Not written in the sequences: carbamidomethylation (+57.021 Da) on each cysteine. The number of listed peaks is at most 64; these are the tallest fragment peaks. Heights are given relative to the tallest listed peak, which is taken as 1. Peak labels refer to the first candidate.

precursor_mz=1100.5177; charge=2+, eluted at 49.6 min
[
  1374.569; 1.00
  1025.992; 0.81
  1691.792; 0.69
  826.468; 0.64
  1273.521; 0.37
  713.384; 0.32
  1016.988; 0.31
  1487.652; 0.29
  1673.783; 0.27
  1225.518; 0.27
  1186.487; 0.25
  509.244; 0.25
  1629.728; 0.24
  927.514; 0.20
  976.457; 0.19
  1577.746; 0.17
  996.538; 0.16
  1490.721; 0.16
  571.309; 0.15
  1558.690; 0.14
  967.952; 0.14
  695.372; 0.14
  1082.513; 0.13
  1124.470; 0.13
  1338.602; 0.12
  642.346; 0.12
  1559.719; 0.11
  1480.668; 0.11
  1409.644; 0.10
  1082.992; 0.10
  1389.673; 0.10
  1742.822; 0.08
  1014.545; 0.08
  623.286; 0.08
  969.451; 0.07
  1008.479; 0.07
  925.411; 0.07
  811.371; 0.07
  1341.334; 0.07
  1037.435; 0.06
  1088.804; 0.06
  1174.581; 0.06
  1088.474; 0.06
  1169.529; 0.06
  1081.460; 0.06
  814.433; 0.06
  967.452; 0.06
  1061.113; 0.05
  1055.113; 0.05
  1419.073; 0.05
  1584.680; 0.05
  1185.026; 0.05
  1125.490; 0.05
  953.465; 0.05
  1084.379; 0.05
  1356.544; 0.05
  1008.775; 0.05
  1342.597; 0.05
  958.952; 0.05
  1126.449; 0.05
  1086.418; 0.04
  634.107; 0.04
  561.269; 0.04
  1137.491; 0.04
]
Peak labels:
- y(12), 1374.569
- b(17), 1691.792
- b(9), 826.468
- y(11), 1273.521
- b(8), 713.384
- y(13), 1487.652
- b(17)-H2O, 1673.783
- y(10), 1186.487
- y(4), 509.244
- y(15), 1629.728
- b(10), 927.514
- b(16), 1577.746
- b(11)-H2O, 996.538
- b(15), 1490.721
- b(6), 571.309
- y(14), 1558.690
- b(8)-H2O, 695.372
- b(7), 642.346
- b(14), 1389.673
- y(16), 1742.822
- b(11), 1014.545
- y(5), 623.286
- y(8), 925.411
- y(7), 811.371
- b(12), 1174.581
Sequence: TGDIAIAAITSCTNTSNPYVM 99%
Elemental formula: C92H150N24O34S2 | Monoisotopic mass: 2199.0188 Da | Precursor mass error: +0.9 ppm | Cleavages seen: 13 of 20 | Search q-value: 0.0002 | Protein's organism: Staphylococcus aureus | Peptide ends: one end was not made by the enzyme | Order taken from the database: T1-A5, P18-M21

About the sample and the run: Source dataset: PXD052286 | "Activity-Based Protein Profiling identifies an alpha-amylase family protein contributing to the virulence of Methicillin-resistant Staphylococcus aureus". The sample comes from Staphylococcus aureus. Recorded for this sample: strain: USA300 JE2; material: cells; medium: tryptic soy agar with 100 mM MgCl2; time: 24 h growth; extract: streptavidin enrichment of probe-labelled proteins. The protease used was trypsin. The peptide ions were fragmented by CID; the mass spectrometer was LTQ Orbitrap.